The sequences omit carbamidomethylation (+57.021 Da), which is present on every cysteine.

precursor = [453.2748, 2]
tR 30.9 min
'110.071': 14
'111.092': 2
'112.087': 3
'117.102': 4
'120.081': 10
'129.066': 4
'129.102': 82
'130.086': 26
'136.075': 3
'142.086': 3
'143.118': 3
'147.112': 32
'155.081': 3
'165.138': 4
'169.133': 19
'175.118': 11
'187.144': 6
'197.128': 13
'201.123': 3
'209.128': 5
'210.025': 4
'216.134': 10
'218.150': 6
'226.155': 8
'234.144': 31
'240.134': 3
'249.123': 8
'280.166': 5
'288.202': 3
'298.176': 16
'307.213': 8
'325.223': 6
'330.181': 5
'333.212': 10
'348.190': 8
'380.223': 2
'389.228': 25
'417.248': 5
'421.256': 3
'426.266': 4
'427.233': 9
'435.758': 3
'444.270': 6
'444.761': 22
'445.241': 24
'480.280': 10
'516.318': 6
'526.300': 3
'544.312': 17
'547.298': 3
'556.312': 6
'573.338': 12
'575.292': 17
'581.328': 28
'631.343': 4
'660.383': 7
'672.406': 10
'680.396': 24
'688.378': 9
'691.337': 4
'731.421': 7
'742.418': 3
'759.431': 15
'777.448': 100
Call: KPVTFVSK
Chance of being right: 0.99
Modifications: none | Precursor error: -3.5 ppm | Neutral mass: 904.535 Da | Residues whose order the peaks leave open: none
Peak annotations: 120.081 -> Imm-F | 129.102 -> y1-H2O | 130.086 -> y1-NH3 | 147.112 -> y1 | 169.133 -> internal-PV-CO | 197.128 -> internal-PV | 201.123 -> internal-VT | 209.128 -> b2-NH3 | 216.134 -> y2-H2O | 226.155 -> b2 | 234.144 -> y2 | 249.123 -> internal-TF | 280.166 -> internal-PVT-H2O | 298.176 -> internal-PVT | 307.213 -> b3-H2O | 325.223 -> b3 | 330.181 -> internal-VTF-H2O | 333.212 -> y3 | 348.190 -> internal-VTF | 380.223 -> b7^2 | 389.228 -> y7^2 | 426.266 -> b4 | 444.270 -> parent-H2O^2 | 444.761 -> parent-NH3^2 | 445.241 -> internal-PVTF | 480.280 -> y4 | 544.312 -> internal-PVTFV | 556.312 -> b5-NH3 | 573.338 -> b5 | 581.328 -> y5 | 631.343 -> internal-PVTFVS | 672.406 -> b6 | 680.396 -> y6 | 742.418 -> b7-NH3 | 759.431 -> b7 | 777.448 -> y7

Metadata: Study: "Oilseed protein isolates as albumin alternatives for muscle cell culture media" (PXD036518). Enzymatic digestion was performed using trypsin. Run on Orbitrap Exploris 480, fragmented with HCD.